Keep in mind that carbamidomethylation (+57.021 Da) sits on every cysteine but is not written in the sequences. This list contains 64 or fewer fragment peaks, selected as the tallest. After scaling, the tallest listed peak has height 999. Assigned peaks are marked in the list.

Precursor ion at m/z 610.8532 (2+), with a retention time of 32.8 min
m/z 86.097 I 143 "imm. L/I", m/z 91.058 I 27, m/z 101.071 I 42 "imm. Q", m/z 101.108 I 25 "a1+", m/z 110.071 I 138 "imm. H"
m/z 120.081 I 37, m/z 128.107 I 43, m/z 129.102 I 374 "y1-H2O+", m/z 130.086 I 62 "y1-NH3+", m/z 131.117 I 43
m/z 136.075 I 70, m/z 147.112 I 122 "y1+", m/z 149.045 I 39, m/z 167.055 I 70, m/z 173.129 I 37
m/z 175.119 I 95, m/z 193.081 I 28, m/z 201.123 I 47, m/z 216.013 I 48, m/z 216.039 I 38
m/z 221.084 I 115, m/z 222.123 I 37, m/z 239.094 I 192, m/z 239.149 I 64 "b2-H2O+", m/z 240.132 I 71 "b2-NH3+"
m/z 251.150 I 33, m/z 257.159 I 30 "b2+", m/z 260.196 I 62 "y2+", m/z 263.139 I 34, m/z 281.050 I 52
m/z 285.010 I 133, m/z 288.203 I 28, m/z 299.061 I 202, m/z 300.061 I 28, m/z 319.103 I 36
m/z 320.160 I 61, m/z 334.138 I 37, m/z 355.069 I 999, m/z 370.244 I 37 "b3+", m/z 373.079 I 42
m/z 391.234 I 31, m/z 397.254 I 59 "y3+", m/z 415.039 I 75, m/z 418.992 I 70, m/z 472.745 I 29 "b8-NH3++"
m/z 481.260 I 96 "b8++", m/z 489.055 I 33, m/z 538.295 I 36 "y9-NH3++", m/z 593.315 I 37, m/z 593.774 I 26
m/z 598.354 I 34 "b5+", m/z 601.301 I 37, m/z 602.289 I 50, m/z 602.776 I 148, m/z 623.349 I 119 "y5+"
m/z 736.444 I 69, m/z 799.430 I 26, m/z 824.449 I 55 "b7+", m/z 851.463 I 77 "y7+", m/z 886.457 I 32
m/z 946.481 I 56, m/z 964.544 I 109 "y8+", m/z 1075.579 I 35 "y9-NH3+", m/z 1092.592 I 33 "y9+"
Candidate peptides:
1. KQLDLPEHLK - 0.99
Elemental formula: C55H93N15O16
Error: -0.5 ppm
Organism: Mus musculus
Precursor neutral mass: 1219.692 Da
Residues whose order the peaks leave open: D4-L5, P6-E7

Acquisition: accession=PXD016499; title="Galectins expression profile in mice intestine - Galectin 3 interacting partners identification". The sample was sourced from Mus musculus. The sample: strain: C57BL/6; material: jejunum enterocytes. The proteins were cleaved with trypsin. The peptide ions were fragmented by HCD.